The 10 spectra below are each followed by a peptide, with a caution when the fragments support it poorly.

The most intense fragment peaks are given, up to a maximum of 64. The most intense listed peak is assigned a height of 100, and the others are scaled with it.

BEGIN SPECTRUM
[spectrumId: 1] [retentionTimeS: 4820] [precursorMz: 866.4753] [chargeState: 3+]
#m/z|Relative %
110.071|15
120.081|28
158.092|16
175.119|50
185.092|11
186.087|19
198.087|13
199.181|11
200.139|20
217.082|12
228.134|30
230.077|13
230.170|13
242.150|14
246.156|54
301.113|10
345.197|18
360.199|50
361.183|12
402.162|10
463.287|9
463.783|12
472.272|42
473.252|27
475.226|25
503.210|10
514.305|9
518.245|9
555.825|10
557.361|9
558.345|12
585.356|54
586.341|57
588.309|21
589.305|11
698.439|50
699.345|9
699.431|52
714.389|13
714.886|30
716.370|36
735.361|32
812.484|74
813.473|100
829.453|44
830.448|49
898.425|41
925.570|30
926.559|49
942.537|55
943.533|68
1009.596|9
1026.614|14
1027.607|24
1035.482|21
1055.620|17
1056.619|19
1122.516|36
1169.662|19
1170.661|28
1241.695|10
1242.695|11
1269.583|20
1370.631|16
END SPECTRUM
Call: [TMT6plex]-NQILNLTTDNAN[Deamidated]ILLQIDNAR
Est. probability: 0.60
Competing matches: [TMT6plex]-NQILNLTTDN[Deamidated]ANILLQIDNAR - 0.15; [TMT6plex]-N[Deamidated]QILNLTTDNANILLQIDNAR - 0.10
Same sequence; the site is what is uncertain.
Matched peaks for the first candidate: 175.119 [y1 +R]; 246.156 [y2 +A]; 360.199 [y3 +N]; 475.226 [y4 +D]; 588.309 [y5 +I]; 716.370 [y6 +Q]; 829.453 [y7 +L]; 942.537 [y8 +L]; 1055.620 [y9 +I]; 1241.695 [y11 +AN[Deamidated]]; 472.272 [b2 +[TMT6plex]-NQ]; 585.356 [b3 +I]; 698.439 [b4 +L]; 812.484 [b5 +N]; 925.570 [b6 +L]; 1026.614 [b7 +T]; 1242.695 [b9 +TD]; 158.092 [y1-NH3]; 699.345 [y6-NH3]; 1009.596 [b7-NH3]; 557.361 [a3]; 186.087 [NA internal]; 200.139 [LN-CO internal]; 217.082 [TD internal]; 228.134 [LN internal]; 230.077 [DN internal]; 242.150 [QI internal]; 301.113 [DNA internal]; 402.162 [TDNA internal]; 230.170 [intact tag]; 1056.619 [y9 isotope]

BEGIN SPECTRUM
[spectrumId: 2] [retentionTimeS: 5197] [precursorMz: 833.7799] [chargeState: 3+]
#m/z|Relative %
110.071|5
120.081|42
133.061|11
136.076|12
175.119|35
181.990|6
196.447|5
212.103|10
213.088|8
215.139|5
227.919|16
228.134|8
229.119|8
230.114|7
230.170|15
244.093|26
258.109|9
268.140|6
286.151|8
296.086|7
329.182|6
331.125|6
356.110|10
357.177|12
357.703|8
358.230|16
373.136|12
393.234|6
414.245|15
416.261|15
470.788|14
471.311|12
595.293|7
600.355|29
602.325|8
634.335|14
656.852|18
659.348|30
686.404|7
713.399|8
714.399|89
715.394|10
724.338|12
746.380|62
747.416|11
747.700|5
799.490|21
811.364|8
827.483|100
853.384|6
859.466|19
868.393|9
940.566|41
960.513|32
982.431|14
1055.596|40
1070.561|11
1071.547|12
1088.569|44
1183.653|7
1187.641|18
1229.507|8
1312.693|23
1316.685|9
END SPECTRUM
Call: [TMT6plex]-QIENIIDQEVQTLSGGELQR
Est. probability: 0.99
Modified residues: a TMT 6/10/11-plex tag on the N-terminus; Cleavages seen: 17 of 19; Termini: one end was not made by the enzyme
Matched peaks: 175.119 [y1 +R]; 416.261 [y3 +LQ]; 602.325 [y5 +GE]; 659.348 [y6 +G]; 746.380 [y7 +S]; 859.466 [y8 +L]; 960.513 [y9 +T]; 1088.569 [y10 +Q]; 1187.641 [y11 +V]; 1316.685 [y12 +E]; 1071.547 [y19++]; 358.230 [b1 +[TMT6plex]-Q]; 471.311 [b2 +I]; 600.355 [b3 +E]; 714.399 [b4 +N]; 827.483 [b5 +I]; 940.566 [b6 +I]; 1055.596 [b7 +D]; 1183.653 [b8 +Q]; 1312.693 [b9 +E]; 286.151 [y2-NH3]; 1070.561 [y10-H2O]; 686.404 [a4]; 799.490 [a5]; 212.103 [QT-H2O internal]; 215.139 [TL internal]; 228.134 [NI internal]; 229.119 [ID internal]; 230.114 [QT internal]; 244.093 [EN internal]; 258.109 [QE internal]; 329.182 [VQT internal]; 331.125 [SGGE internal]; 357.177 [IEN internal]; 373.136 [DQE internal]; 230.170 [intact tag]

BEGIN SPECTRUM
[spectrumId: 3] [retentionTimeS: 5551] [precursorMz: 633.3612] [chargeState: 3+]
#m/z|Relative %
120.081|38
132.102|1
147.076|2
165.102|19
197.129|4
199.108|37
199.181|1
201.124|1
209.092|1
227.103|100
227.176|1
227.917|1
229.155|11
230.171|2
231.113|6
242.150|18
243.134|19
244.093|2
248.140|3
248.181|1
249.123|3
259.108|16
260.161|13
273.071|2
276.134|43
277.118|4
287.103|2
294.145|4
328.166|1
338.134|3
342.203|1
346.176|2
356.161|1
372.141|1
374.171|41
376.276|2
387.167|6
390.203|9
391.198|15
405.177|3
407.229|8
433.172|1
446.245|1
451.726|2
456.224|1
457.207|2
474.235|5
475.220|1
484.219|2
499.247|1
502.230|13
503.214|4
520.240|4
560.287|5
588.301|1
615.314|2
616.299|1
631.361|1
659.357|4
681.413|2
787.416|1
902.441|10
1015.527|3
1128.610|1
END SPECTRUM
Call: [TMT6plex]-SENVQDLLLLDVTPL
Est. probability: 0.90
Modified residues: a TMT 6/10/11-plex tag on the N-terminus; Cleavages seen: 9 of 14; Termini: one end was not made by the enzyme
Matched peaks: 132.102 [y1 +L]; 229.155 [y2 +P]; 446.245 [b2 +[TMT6plex]-SE]; 560.287 [b3 +N]; 659.357 [b4 +V]; 787.416 [b5 +Q]; 902.441 [b6 +D]; 1015.527 [b7 +L]; 1128.610 [b8 +L]; 631.361 [a4]; 230.171 [intact tag]

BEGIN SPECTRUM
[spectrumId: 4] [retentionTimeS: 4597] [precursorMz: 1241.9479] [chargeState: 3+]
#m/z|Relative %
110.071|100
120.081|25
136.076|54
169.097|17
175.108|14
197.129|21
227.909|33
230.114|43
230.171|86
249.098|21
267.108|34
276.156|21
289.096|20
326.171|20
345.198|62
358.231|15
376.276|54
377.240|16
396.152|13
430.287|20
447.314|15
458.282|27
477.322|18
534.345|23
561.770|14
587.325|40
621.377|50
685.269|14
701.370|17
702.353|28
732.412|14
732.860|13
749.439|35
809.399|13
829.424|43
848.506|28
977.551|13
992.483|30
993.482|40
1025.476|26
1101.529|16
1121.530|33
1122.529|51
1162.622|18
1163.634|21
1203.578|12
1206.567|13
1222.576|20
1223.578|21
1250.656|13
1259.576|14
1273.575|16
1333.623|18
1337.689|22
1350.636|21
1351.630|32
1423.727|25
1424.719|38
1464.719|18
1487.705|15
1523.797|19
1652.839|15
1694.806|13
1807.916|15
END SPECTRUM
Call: [TMT6plex]-DIENQYETQ[Deamidated]ITQIEHEVSSSGQEVQSSAK[TMT6plex]
Est. probability: 0.75
Matched peaks: 376.276 [y1 +K[TMT6plex]]; 447.314 [y2 +A]; 534.345 [y3 +S]; 621.377 [y4 +S]; 749.439 [y5 +Q]; 848.506 [y6 +V]; 977.551 [y7 +E]; 1162.622 [y9 +GQ]; 1423.727 [y12 +SSS]; 345.198 [b1 +[TMT6plex]-D]; 458.282 [b2 +I]; 587.325 [b3 +E]; 701.370 [b4 +N]; 829.424 [b5 +Q]; 992.483 [b6 +Y]; 1121.530 [b7 +E]; 1222.576 [b8 +T]; 1351.630 [b9 +Q[Deamidated]]; 1464.719 [b10 +I]; 1101.529 [b16++]; 732.412 [y5-NH3]; 1333.623 [b9-H2O]; 430.287 [a2]; 230.114 [TQ internal]; 249.098 [EH-H2O internal]; 267.108 [EH internal]; 396.152 [EHE internal]; 110.071 [immonium H]; 136.076 [immonium Y]; 230.171 [intact tag]; 1163.634 [y9 isotope]; 1223.578 [b8 isotope]; 1424.719 [y12 isotope]

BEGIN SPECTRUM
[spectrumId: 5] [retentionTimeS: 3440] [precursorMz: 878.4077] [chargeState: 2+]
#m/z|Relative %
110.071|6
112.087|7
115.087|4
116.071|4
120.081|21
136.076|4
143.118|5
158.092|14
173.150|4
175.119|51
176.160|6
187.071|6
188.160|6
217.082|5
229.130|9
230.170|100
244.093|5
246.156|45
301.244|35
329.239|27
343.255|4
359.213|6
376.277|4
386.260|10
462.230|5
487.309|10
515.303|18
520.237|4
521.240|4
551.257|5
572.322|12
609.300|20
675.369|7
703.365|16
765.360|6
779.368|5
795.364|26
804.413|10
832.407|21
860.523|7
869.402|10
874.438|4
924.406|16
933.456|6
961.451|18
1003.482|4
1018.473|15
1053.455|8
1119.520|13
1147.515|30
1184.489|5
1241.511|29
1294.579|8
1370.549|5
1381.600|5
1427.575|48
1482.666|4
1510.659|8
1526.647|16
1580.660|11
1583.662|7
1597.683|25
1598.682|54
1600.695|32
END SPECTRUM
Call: [TMT6plex]-VGEGMEEGEFSEAR
Est. probability: 0.99
Modified residues: a TMT 6/10/11-plex tag on the N-terminus; Cleavages seen: 12 of 13; Termini: one end was not made by the enzyme
Matched peaks: 175.119 [y1 +R]; 246.156 [y2 +A]; 462.230 [y4 +SE]; 609.300 [y5 +F]; 795.364 [y7 +GE]; 924.406 [y8 +E]; 1053.455 [y9 +E]; 1184.489 [y10 +M]; 1241.511 [y11 +G]; 1370.549 [y12 +E]; 1427.575 [y13 +G]; 329.239 [b1 +[TMT6plex]-V]; 386.260 [b2 +G]; 515.303 [b3 +E]; 572.322 [b4 +G]; 703.365 [b5 +M]; 832.407 [b6 +E]; 961.451 [b7 +E]; 1018.473 [b8 +G]; 1147.515 [b9 +E]; 1294.579 [b10 +F]; 1510.659 [b12 +SE]; 158.092 [y1-NH3]; 229.130 [y2-NH3]; 301.244 [a1]; 487.309 [a3]; 675.369 [a5]; 804.413 [a6]; 933.456 [a7]; 1119.520 [a9]; 1482.666 [a12]; 869.402 [precursor-H2O++]; 187.071 [GE internal]; 217.082 [SE internal]; 244.093 [GEG internal]; 112.087 [immonium R-NH3]; 120.081 [immonium F]; 230.170 [intact tag]

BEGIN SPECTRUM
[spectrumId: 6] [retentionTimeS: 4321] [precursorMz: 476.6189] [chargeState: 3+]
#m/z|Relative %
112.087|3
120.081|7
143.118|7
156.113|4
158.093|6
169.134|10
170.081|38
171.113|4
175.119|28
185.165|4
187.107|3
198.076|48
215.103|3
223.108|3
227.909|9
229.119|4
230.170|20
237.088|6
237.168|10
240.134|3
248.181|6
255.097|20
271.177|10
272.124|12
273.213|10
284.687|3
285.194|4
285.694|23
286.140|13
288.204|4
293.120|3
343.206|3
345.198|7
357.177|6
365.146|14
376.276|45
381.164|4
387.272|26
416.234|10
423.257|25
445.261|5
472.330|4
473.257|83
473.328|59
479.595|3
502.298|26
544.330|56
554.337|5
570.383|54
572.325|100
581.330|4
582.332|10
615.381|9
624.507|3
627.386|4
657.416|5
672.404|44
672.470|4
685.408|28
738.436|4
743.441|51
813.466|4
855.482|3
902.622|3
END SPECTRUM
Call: [TMT6plex]-DAGVIAGLN[Deamidated]VLR
Est. probability: 0.99
Modified residues: a TMT 6/10/11-plex tag on the N-terminus and deamidation on N9; Cleavages seen: 11 of 11
Matched peaks: 175.119 [y1 +R]; 288.204 [y2 +L]; 387.272 [y3 +V]; 502.298 [y4 +N[Deamidated]]; 615.381 [y5 +L]; 672.404 [y6 +G]; 743.441 [y7 +A]; 345.198 [b1 +[TMT6plex]-D]; 416.234 [b2 +A]; 473.257 [b3 +G]; 572.325 [b4 +V]; 685.408 [b5 +I]; 813.466 [b7 +AG]; 158.093 [y1-NH3]; 271.177 [y2-NH3]; 738.436 [b6-H2O]; 445.261 [a3]; 544.330 [a4]; 657.416 [a5]; 143.118 [GL-CO internal]; 171.113 [GL internal]; 187.107 [N[Deamidated]V-CO internal]; 215.103 [N[Deamidated]V internal]; 229.119 [LN[Deamidated] internal]; 286.140 [GLN[Deamidated] internal]; 357.177 [AGLN[Deamidated] internal]; 112.087 [immonium R-NH3]; 230.170 [intact tag]

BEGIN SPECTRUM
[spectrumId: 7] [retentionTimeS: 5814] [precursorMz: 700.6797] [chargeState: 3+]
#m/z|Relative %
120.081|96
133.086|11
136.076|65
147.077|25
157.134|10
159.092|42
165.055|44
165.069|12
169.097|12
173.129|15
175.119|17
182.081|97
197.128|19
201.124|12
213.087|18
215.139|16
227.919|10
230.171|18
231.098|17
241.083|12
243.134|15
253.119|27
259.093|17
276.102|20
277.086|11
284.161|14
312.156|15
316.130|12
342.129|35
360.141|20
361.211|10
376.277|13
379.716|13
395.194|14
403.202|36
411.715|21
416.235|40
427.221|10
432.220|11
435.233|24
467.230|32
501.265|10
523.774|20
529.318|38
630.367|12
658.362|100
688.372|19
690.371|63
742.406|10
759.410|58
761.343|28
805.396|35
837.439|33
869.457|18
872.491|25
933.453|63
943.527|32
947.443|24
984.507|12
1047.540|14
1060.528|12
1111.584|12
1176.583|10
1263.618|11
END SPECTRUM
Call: [TMT6plex]-ADLEM[Oxidation]QIESLTEELAY
Est. probability: 0.90
Modified residues: a TMT 6/10/11-plex tag on the N-terminus and oxidation on M5; Cleavages seen: 7 of 15; Termini: one end was not made by the enzyme
Matched peaks: 182.081 [y1 +Y]; 253.119 [y2 +A]; 416.235 [b2 +[TMT6plex]-AD]; 529.318 [b3 +L]; 658.362 [b4 +E]; 805.396 [b5 +M[Oxidation]]; 933.453 [b6 +Q]; 869.457 [b6-CH4SO]; 1111.584 [b8-CH4SO]; 630.367 [a4]; 342.129 [TEE-H2O internal]; 360.141 [TEE internal]; 136.076 [immonium Y]; 230.171 [intact tag]

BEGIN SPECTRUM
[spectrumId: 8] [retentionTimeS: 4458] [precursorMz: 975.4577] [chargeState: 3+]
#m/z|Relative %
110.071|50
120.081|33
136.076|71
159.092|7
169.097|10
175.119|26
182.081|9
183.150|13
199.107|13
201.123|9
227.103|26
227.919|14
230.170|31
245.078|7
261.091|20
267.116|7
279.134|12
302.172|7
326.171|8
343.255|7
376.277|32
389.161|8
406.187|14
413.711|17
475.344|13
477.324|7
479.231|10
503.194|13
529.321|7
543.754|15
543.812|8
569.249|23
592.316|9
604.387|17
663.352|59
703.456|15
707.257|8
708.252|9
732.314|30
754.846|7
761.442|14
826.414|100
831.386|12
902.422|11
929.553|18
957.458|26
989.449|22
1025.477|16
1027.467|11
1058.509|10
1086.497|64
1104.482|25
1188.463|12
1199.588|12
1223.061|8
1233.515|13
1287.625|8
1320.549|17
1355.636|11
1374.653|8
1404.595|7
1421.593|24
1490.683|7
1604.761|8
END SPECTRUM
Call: [TMT6plex]-SSSTAYM[Oxidation]QLSSLTSEDSAVYYC[Carbamidomethyl]AR at M+2
Est. probability: 0.90
Modified residues: a TMT 6/10/11-plex tag on the N-terminus, oxidation on M7 and carbamidomethylation on C22; Cleavages seen: 14 of 23
Matched peaks: 175.119 [y1 +R]; 406.187 [y3 +C[Carbamidomethyl]A]; 569.249 [y4 +Y]; 732.314 [y5 +Y]; 831.386 [y6 +V]; 902.422 [y7 +A]; 989.449 [y8 +S]; 1104.482 [y9 +D]; 1233.515 [y10 +E]; 1320.549 [y11 +S]; 1421.593 [y12 +T]; 592.316 [b4]; 663.352 [b5 +A]; 826.414 [b6 +Y]; 389.161 [y3-NH3]; 1404.595 [y12-NH3]; 201.123 [LS internal]; 245.078 [ED internal]; 302.172 [SLT internal]; 136.076 [immonium Y]; 230.170 [intact tag]

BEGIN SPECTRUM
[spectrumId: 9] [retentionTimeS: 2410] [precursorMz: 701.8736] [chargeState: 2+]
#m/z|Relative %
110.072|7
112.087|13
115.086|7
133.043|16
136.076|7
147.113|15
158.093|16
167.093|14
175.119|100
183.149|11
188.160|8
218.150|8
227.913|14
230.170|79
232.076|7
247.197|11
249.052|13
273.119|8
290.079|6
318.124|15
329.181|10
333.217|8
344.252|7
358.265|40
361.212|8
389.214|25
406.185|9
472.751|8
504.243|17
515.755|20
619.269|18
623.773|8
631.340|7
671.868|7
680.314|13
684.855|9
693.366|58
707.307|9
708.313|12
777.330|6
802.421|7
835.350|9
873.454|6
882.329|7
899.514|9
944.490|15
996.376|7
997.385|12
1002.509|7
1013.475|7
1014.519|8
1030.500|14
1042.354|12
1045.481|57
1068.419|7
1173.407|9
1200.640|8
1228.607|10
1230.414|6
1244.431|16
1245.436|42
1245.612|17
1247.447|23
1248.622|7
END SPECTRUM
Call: [TMT6plex]-KPITDDDVDR
Est. probability: 0.70
Competing matches: K[TMT6plex]PITDDDVDR - 0.20
Same sequence; the site is what is uncertain.
Matched peaks for the first candidate: 175.119 [y1 +R]; 389.214 [y3 +VD]; 504.243 [y4 +D]; 619.269 [y5 +D]; 835.350 [y7 +TD]; 1045.481 [y9 +PI]; 358.265 [b1 +[TMT6plex]-K]; 899.514 [b6]; 158.093 [y1-NH3]; 273.119 [y2-NH3]; 693.366 [precursor-NH3++]; 112.087 [immonium R-NH3]; 230.170 [intact tag]

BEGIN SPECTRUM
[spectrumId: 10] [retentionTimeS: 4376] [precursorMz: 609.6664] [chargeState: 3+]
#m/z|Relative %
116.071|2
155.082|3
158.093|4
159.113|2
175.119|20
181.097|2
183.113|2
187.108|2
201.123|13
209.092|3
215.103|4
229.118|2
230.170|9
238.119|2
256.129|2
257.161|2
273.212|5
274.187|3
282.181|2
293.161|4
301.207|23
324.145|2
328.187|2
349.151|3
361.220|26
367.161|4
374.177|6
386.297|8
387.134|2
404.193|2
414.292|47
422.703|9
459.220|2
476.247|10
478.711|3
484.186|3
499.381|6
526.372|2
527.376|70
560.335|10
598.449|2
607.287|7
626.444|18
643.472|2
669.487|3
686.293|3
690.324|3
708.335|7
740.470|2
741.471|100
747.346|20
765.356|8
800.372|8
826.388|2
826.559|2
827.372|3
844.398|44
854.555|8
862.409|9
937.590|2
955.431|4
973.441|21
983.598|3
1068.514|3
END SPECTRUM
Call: [TMT6plex]-AILVDLEPGT[Dehydrated]MDSVR
Est. probability: 0.40
Matched peaks: 175.119 [y1 +R]; 274.187 [y2 +V]; 361.220 [y3 +S]; 476.247 [y4 +D]; 607.287 [y5 +M]; 690.324 [y6 +T[Dehydrated]]; 747.346 [y7 +G]; 374.177 [y7++]; 844.398 [y8 +P]; 422.703 [y8++]; 973.441 [y9 +E]; 301.207 [b1 +[TMT6plex]-A]; 414.292 [b2 +I]; 527.376 [b3 +L]; 626.444 [b4 +V]; 741.471 [b5 +D]; 854.555 [b6 +L]; 983.598 [b7 +E]; 158.093 [y1-NH3]; 257.161 [y2-NH3]; 459.220 [y4-NH3]; 826.388 [y8-H2O]; 827.372 [y8-NH3]; 955.431 [y9-H2O]; 478.711 [y9-NH3++]; 1068.514 [y10-H2O]; 273.212 [a1]; 386.297 [a2]; 499.381 [a3]; 598.449 [a4]; 826.559 [a6]; 155.082 [PG internal]; 159.113 [SV-CO internal]; 187.108 [SV internal]; 201.123 [DL-CO internal]; 215.103 [VD internal]; 229.118 [DL internal]; 238.119 [PGT[Dehydrated] internal]; 328.187 [LVD internal]; 367.161 [EPGT[Dehydrated] internal]; 387.134 [GT[Dehydrated]MD internal]; 484.186 [PGT[Dehydrated]MD internal]; 230.170 [intact tag]

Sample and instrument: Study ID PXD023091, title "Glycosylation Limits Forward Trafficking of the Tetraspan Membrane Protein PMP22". The specimen is from Homo sapiens. Recorded for this sample: strain: HEK293; material: cell lysate; treatment: anti-myc co-immunoprecipitation (PMP22 bait); extract: anti-myc immunoprecipitate; method: TMT 6-plex, MudPIT LC-MS/MS. The protease here was trypsin. The spectra were recorded with HCD fragmentation.